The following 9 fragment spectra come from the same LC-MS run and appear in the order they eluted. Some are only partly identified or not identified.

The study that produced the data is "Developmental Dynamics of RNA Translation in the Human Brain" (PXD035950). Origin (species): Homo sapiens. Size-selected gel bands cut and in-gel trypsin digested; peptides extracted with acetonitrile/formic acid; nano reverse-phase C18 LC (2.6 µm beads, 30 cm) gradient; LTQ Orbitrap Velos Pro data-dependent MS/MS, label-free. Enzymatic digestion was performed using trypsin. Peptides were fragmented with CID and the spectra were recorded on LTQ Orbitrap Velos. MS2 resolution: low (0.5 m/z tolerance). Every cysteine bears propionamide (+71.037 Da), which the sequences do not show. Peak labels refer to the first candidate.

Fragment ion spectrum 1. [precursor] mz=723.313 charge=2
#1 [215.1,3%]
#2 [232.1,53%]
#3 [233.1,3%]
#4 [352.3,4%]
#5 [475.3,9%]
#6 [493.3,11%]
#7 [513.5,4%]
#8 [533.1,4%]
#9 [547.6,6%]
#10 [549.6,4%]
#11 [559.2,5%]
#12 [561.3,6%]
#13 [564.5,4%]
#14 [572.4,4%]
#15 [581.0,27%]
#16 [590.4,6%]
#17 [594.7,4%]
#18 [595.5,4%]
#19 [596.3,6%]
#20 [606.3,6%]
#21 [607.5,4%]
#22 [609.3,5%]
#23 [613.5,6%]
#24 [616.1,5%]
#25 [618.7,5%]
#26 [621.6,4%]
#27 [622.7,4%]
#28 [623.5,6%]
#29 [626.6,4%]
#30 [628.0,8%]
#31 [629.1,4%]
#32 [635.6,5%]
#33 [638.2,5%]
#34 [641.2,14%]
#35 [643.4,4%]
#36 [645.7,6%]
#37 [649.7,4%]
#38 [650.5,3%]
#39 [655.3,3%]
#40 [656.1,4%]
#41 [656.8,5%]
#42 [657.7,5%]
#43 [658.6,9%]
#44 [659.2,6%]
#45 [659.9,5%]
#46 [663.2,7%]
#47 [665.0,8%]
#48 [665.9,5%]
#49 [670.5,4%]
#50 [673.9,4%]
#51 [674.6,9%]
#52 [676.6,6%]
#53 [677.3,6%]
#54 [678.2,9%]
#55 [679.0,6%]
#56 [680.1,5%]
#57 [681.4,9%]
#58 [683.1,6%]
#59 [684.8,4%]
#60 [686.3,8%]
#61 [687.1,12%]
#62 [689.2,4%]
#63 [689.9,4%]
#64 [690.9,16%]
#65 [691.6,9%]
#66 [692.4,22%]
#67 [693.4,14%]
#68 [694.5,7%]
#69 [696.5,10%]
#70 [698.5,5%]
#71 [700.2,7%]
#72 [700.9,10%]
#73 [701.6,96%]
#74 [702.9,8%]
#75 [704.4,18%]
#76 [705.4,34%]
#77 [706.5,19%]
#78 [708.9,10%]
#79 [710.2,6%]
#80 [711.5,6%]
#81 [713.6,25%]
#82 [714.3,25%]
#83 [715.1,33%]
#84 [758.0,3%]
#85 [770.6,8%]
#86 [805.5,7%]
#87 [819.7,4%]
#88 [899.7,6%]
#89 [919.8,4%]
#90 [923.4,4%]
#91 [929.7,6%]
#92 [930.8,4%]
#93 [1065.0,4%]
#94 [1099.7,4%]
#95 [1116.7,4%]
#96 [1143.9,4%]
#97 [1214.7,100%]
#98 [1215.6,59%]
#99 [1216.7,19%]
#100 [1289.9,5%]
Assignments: y2 +GR = 232.1 | y7 = 805.5 | b6 = 641.2 | b11 = 1214.7 | y2-NH3 = 215.1 | y6-NH3 = 659.2 | p-H2O++ = 714.3 | b11 M+1 = 1215.6
Assignment: VGEGFEEETVDGR + a sodium ion in place of a proton (+21.982 Da) (site open)
Estimated confidence: strong
Other possibilities: n/a

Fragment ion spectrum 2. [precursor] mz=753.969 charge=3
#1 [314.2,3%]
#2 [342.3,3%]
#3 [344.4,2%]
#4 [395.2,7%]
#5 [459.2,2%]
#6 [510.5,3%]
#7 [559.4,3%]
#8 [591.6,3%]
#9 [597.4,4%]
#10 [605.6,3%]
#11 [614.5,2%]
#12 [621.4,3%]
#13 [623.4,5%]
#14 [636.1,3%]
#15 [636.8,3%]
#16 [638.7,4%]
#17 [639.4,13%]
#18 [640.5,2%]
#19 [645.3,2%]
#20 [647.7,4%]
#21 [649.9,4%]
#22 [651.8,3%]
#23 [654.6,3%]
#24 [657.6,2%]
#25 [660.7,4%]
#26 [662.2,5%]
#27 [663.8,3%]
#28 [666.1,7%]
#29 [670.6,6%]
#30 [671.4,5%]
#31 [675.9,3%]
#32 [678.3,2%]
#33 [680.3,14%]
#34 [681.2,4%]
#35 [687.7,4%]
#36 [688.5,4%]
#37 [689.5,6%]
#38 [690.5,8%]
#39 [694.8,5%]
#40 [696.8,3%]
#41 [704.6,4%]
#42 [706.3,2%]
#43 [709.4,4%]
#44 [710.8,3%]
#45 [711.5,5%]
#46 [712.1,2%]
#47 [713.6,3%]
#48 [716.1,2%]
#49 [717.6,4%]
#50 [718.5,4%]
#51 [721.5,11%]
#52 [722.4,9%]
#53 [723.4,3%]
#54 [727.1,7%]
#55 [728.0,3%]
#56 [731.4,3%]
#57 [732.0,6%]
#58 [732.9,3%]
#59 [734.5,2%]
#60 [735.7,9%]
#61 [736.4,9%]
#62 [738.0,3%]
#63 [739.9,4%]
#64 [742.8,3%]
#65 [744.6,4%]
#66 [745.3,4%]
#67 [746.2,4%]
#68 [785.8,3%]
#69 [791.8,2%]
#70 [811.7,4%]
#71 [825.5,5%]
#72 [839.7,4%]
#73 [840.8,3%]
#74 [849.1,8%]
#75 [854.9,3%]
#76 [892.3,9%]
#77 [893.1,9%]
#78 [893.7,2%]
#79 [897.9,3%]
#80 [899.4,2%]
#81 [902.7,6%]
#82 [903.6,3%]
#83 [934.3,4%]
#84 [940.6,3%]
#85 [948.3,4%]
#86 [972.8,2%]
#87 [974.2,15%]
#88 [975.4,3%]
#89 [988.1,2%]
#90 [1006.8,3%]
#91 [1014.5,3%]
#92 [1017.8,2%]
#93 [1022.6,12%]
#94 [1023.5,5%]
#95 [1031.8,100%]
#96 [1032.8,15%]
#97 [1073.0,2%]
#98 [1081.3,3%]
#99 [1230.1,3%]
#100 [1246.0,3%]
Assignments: y3 +YGR = 395.2 | y5 +ED = 639.4 | y15++ = 892.3 | y16++ +Y = 974.2 | y17++ +D = 1031.8 | b3 +VVD = 314.2 | y6-H2O = 736.4 | y17-H2O++ = 1022.6 | y5 M+1 = 640.5
Assignment: VVDYSQFQESDDADEDYGR + a sodium ion in place of a proton (+21.982 Da) (site open)
Estimated confidence: strong
Other possibilities: n/a

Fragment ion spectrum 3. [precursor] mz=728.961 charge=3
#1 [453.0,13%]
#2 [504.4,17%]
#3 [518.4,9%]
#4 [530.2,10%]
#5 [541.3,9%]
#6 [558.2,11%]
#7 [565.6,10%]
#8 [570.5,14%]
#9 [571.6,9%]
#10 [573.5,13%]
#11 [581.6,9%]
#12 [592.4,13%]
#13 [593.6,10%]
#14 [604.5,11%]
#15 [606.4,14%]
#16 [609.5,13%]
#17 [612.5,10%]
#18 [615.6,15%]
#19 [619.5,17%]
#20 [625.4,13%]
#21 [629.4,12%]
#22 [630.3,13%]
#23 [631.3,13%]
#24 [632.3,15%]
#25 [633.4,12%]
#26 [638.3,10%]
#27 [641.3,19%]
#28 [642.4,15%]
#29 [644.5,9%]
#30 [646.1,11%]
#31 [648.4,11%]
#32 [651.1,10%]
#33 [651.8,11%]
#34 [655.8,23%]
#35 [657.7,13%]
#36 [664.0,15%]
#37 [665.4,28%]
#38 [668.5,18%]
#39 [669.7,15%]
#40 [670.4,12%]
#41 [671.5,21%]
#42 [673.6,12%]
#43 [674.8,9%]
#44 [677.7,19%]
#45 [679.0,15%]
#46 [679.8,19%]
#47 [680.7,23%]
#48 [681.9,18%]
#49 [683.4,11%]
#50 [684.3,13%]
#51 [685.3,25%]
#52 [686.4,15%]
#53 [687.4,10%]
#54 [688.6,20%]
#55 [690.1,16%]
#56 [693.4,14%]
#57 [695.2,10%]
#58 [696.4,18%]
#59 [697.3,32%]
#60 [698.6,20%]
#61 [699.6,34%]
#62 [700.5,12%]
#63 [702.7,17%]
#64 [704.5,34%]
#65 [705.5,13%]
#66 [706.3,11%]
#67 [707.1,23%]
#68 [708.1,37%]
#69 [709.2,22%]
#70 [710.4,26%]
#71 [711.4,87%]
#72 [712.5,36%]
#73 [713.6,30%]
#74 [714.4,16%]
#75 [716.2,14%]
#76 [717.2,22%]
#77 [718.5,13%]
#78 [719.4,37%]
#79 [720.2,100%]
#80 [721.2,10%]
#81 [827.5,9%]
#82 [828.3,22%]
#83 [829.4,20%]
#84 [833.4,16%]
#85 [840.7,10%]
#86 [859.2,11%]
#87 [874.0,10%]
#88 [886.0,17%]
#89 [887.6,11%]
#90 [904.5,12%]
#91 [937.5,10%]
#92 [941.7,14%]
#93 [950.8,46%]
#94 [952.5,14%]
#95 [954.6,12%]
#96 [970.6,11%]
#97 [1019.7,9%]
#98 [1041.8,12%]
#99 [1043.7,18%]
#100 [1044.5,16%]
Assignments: y6 = 704.5 | y7 +E = 833.4 | y8 +A = 904.5 | y12++ = 664.0 | y13++ +A = 699.6 | y16++ +DEE = 886.0 | y17++ +E = 950.8 | b5 or b10++ = 530.2 | b12++ or b6-H2O = 641.3 | y6 M+1 = 705.5
Assignment: VGEEDEEAAEAEAEAEEAER with a sodium ion in place of a proton (+21.982 Da) (unlocalised)
Estimated confidence: strong
Other possibilities: n/a

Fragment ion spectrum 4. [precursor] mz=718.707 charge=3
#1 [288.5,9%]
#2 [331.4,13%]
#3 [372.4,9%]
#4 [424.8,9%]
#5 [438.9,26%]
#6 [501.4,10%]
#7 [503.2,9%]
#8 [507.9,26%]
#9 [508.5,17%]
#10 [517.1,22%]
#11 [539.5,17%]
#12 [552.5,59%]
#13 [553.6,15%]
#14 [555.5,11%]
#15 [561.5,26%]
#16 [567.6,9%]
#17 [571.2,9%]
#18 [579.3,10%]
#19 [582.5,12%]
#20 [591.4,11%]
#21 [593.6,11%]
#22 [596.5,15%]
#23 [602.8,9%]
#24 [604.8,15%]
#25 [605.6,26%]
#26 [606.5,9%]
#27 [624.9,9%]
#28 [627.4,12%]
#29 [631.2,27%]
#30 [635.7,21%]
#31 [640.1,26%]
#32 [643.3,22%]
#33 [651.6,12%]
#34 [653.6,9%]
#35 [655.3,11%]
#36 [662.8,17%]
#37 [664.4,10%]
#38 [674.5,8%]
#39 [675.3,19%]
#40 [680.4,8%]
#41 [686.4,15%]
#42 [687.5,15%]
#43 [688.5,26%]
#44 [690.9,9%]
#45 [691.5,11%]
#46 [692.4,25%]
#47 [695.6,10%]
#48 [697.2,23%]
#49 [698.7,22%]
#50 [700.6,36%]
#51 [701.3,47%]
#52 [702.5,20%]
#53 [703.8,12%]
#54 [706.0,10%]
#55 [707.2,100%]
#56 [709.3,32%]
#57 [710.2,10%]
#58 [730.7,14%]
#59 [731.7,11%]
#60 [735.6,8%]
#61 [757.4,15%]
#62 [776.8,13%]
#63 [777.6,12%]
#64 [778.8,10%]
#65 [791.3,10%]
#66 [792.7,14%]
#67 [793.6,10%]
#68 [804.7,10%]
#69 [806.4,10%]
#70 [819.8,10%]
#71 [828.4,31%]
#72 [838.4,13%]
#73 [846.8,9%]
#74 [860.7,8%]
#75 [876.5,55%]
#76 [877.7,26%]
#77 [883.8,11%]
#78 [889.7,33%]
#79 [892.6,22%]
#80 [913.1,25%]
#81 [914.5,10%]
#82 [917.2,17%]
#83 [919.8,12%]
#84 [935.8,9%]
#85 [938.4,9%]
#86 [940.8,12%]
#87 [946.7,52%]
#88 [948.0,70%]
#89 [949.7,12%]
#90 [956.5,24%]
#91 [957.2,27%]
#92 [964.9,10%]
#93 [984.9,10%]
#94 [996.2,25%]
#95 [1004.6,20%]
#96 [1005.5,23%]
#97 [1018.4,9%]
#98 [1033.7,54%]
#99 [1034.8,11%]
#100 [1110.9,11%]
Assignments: y3 +ALK = 331.4 | y8 = 889.7 | y9 +G = 946.7 | y10 +S = 1033.7 | y13++ +SSA = 640.1 | b6 = 664.4 | b8 +LV = 876.5 | b11++ +SSA = 561.5 | b19++ = 948.0 | b20++ +L = 1004.6 | b11-H2O++ or y11++ = 552.5 | b8 M+1 = 877.7 | y10 M+1 = 1034.8
Assignment: NAIHDILVSSASGN[+0.9840]SNELALK
Estimated confidence: strong
Other possibilities: NAIHDILVSSASGNSN[+0.9840]ELALK, very weak
Too few site-determining ions to place the modification firmly.

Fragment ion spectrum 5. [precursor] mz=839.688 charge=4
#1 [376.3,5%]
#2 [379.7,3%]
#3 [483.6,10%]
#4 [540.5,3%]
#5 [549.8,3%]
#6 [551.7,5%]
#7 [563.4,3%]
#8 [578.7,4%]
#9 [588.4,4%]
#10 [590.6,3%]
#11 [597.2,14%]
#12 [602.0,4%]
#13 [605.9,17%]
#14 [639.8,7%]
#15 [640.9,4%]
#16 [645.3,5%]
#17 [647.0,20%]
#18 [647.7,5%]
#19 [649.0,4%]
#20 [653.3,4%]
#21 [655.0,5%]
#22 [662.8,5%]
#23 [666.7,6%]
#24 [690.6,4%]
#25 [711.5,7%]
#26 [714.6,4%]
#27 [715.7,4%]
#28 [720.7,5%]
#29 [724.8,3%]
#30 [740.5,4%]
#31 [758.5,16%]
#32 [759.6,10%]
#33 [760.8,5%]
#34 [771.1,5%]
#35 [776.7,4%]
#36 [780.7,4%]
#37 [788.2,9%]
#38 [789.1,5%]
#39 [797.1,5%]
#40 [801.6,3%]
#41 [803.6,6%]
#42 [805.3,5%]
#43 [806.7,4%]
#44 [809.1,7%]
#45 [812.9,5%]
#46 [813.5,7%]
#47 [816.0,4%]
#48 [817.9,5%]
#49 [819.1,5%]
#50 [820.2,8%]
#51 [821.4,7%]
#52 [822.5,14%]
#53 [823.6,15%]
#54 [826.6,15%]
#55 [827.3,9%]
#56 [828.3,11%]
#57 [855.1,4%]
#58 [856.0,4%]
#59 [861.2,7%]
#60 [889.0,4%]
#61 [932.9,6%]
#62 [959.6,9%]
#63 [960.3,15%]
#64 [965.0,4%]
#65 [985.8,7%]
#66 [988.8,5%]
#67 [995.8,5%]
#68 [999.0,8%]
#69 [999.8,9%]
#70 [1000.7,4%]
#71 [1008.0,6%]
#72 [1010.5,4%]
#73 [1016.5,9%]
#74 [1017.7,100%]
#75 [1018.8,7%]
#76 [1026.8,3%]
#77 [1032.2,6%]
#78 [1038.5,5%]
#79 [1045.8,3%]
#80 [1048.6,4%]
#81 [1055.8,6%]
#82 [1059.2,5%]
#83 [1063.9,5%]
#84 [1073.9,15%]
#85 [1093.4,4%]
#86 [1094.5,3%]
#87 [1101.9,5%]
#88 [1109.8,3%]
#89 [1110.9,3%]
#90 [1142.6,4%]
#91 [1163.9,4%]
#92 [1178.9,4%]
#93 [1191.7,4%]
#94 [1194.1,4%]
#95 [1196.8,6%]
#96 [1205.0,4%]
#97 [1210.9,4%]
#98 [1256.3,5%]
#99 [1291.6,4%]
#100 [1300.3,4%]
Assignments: no ion series assigned
Assignment: unidentified

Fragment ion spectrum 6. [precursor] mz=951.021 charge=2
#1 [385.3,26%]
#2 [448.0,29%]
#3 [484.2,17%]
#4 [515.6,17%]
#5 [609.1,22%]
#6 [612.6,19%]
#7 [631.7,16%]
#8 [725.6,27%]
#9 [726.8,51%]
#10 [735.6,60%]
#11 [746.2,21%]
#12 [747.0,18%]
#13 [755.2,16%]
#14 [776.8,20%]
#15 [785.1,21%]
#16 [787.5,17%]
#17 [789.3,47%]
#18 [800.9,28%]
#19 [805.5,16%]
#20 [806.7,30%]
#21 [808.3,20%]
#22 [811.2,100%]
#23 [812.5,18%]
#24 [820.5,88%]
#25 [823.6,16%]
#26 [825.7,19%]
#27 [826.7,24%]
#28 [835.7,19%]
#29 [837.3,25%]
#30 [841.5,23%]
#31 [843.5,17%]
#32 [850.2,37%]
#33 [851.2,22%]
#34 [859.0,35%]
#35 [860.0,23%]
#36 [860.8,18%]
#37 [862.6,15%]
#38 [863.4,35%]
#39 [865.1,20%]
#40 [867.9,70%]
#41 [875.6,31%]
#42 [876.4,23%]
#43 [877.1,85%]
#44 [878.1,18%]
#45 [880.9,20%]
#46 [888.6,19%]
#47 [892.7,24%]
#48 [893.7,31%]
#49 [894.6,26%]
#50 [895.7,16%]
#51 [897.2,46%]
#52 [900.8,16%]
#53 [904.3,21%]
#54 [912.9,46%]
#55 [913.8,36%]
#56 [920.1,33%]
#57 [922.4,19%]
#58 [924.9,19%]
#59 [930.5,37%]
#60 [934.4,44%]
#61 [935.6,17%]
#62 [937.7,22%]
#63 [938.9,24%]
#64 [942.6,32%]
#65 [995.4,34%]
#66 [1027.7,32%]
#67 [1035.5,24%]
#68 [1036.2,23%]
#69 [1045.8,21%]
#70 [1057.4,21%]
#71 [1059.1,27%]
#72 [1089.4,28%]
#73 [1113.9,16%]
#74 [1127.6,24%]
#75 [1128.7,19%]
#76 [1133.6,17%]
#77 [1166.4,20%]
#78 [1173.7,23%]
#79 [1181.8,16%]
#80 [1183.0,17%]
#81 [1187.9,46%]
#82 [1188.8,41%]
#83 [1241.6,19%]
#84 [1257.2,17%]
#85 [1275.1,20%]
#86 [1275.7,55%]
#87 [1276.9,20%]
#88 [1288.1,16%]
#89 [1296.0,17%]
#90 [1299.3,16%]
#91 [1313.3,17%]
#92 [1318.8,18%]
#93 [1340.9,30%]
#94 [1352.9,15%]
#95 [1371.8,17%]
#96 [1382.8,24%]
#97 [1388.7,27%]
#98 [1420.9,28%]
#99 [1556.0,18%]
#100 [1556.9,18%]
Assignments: y9 = 875.6 | y13 = 1275.7 | b8 = 841.5 | b14 = 1340.9 | b16 +QS = 1556.0 | b8-H2O = 823.6 | y9 M+1 = 876.4 | y13 M+1 = 1276.9 | b16 M+1 = 1556.9
Assignment: ALTQVLSQANTGGVQSTLL
Estimated confidence: weak
Other possibilities: n/a

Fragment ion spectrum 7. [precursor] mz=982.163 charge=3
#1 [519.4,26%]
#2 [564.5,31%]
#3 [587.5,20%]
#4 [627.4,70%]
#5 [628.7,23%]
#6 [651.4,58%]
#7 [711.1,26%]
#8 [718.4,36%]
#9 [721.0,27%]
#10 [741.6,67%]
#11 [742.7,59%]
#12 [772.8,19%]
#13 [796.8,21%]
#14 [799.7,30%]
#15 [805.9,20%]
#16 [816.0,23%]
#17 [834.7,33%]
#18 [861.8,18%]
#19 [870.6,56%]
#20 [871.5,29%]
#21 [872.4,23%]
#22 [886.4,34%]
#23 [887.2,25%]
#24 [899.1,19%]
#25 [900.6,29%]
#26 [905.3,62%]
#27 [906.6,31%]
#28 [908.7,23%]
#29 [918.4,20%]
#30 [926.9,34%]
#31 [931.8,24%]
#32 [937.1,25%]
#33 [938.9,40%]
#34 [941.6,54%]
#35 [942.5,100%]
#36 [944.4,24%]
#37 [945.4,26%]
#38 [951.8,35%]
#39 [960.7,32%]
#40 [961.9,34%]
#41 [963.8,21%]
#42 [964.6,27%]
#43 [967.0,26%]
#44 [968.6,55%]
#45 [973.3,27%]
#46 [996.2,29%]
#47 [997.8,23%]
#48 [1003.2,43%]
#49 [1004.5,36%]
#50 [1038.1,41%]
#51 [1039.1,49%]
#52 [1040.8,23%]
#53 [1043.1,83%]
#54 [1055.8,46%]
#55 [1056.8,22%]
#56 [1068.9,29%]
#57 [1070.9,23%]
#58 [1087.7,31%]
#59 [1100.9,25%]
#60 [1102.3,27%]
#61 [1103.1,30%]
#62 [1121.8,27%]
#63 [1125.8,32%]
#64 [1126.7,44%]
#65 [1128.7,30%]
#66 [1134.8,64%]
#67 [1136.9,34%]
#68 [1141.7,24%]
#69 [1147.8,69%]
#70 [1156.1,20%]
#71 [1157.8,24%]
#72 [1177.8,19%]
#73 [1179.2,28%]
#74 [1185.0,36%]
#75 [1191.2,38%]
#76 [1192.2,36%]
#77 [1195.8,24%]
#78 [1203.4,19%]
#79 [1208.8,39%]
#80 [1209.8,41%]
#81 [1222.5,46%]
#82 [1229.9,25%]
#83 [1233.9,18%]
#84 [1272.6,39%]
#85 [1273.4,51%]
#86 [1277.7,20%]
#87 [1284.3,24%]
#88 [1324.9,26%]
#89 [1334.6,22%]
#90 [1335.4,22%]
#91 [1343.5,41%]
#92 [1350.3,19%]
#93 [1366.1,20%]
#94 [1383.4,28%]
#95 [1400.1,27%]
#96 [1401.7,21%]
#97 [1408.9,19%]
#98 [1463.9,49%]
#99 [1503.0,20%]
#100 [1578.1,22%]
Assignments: y6 = 627.4 | y7 +N = 741.6 | y8 +E = 870.6 | y9 +A = 941.6 | y11 +AL = 1125.8 | y22++ = 1147.8 | y23++ +S = 1191.2 | y24++ +Y = 1272.6 | b5 = 564.5 | b6 +S = 651.4 | b14 = 1463.9 | b20++ = 1038.1 | b27++ = 1400.1 | b18-H2O++ = 937.1 | b25-H2O++ = 1284.3 | y8 M+1 = 871.5
Assignment: ASELYSPLSGEVTEINEALAENPGLVNK
Estimated confidence: strong
Other possibilities: n/a

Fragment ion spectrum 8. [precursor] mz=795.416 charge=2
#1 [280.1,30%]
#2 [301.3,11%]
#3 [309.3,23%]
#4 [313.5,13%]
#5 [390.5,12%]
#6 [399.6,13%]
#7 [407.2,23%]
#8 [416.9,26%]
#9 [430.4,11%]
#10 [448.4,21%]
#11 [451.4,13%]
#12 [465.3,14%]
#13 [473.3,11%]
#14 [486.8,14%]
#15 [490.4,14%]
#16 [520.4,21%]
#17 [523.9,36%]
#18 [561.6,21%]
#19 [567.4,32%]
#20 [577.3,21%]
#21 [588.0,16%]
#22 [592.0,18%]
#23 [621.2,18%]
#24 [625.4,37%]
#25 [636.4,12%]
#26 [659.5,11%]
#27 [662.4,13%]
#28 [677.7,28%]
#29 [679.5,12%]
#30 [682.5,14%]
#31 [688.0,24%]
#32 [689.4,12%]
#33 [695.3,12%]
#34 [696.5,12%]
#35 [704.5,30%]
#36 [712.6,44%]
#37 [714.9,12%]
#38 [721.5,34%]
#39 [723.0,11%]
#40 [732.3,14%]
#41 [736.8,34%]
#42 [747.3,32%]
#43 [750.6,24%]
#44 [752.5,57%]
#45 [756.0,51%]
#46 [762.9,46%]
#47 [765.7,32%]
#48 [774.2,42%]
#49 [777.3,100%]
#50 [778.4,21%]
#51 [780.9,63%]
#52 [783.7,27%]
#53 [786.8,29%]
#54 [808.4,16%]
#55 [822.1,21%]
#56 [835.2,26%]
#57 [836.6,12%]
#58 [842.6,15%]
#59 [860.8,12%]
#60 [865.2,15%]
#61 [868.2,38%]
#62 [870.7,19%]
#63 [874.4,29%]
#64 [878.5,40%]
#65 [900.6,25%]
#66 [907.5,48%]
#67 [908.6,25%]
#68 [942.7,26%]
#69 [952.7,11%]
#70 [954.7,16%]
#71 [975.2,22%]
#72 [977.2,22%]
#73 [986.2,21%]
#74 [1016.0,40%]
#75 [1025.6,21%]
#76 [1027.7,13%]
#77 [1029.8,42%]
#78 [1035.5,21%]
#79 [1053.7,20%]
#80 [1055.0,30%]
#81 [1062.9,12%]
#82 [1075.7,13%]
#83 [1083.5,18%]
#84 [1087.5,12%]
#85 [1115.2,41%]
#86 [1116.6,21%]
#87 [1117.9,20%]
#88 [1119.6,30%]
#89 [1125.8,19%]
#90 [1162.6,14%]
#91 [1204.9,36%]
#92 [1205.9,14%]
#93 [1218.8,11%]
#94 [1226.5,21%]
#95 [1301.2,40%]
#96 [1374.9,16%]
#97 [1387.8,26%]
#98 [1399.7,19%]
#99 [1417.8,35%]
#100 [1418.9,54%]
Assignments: y5 = 473.3 | y6 +Y = 636.4 | y8 +EL = 878.5 | y9 +F = 1025.6 | b7 = 712.6 | b9 +EL = 954.7 | b10 +Y = 1117.9 | b13 +DNA = 1417.8 | p-H2O++ = 786.8
Assignment: LVAAPLFELYDNAPG
Estimated confidence: weak
Other possibilities: n/a

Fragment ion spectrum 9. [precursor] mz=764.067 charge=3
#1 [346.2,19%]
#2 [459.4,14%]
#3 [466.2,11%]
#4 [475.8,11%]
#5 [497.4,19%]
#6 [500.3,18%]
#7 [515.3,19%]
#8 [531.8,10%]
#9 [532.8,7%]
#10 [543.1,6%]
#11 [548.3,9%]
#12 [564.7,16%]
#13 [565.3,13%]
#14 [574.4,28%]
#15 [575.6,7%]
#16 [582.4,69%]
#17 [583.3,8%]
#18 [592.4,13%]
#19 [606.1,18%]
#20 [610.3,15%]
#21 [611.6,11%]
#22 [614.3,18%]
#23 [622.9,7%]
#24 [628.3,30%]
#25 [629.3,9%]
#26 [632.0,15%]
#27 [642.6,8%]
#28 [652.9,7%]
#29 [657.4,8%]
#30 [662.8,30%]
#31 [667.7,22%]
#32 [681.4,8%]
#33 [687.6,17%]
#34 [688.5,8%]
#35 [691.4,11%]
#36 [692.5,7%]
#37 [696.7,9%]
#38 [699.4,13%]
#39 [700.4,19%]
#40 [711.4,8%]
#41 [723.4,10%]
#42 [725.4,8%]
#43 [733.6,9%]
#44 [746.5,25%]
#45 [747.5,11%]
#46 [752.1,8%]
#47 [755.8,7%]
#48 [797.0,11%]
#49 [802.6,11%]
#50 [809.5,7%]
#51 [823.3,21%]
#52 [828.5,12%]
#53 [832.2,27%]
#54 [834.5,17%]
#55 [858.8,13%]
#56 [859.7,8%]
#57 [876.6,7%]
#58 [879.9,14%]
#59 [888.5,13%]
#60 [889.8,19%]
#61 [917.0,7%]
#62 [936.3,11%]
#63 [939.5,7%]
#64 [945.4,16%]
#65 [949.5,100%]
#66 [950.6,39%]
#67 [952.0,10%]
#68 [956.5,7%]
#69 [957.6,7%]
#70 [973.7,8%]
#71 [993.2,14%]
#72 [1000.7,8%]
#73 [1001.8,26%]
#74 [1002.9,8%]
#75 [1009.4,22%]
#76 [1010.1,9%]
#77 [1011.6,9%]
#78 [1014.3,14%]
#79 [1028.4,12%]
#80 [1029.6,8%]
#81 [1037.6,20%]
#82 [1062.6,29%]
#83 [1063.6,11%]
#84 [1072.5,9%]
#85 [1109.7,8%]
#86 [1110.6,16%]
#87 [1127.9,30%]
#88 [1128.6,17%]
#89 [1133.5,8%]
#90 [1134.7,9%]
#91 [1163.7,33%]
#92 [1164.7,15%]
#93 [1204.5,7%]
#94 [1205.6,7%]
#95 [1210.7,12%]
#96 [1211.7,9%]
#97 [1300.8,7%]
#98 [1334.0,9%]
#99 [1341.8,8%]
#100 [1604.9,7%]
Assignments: y4 = 346.2 | y5 +L = 459.4 | y6 +D = 574.4 | y7 +L = 687.6 | y8 +M[+15.9949] = 834.5 | y9 +D = 949.5 | y10 +L = 1062.6 | y10++ = 531.8 | y11 +T = 1163.7 | y11++ = 582.4 | y12++ +V = 632.0 | y13++ +A = 667.7 | y16++ +AEE = 832.2 | y17++ +L = 888.5 | y19++ +QL = 1009.4 | b5 = 515.3 | b6 +L = 628.3 | b7 +A = 699.4 | b8 +E = 828.5 | b9 +E = 957.6 | b11++ +AV = 564.7 | b13 +TL = 1341.8 | b15++ +DM[+15.9949] = 802.6 | b19++ = 1001.8 | b21++ +AA = 1072.5 | y12-H2O++ = 622.9 | b5-H2O = 497.4 | b9-H2O = 939.5 | b11-H2O = 1109.7 | b12-H2O = 1210.7 | b12-H2O++ = 606.1 | b13-H2O++ = 662.8 | y6 M+1 = 575.6 | b6 M+1 = 629.3 | y7 M+1 = 688.5 | y9 M+1 = 950.6 | y10 M+1 = 1063.6 | y11 M+1 = 1164.7 | b12-H2O M+1 = 1211.7
Assignment: SSVQLLAEEAVTLDM[+15.9949]LDLGAAK
Estimated confidence: very strong
Other possibilities: n/a